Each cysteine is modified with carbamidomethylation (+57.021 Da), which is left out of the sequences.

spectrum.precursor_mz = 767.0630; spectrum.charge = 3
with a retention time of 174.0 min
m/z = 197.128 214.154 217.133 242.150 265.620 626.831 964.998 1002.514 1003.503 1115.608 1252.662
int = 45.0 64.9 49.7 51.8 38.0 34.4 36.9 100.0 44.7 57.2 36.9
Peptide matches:
#1 QIEPFSPTFHLGQEVSVVER - 90%
Modified residues: none
Molecular formula: C104H159N27O32
Mass error: +1.2 ppm
Explained intensity: 68%
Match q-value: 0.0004
Taxon: Cupriavidus metallidurans
Observed mass: 2298.167 Da
Order taken from the database: Q1-I2, P4-F9, G12-R20
Ions assigned: a2 (214.154); b2 (242.150); y11++ (626.831); y17++ (964.998); y9 (1002.514); y10 (1115.608); y11 (1252.662)

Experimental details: Derived from Cupriavidus metallidurans CH34. Sample conditions: medium: Tris-buffered mineral salt medium with sodium gluconate. Protease used: trypsin. Acquisition: HCD on Orbitrap Exploris 480.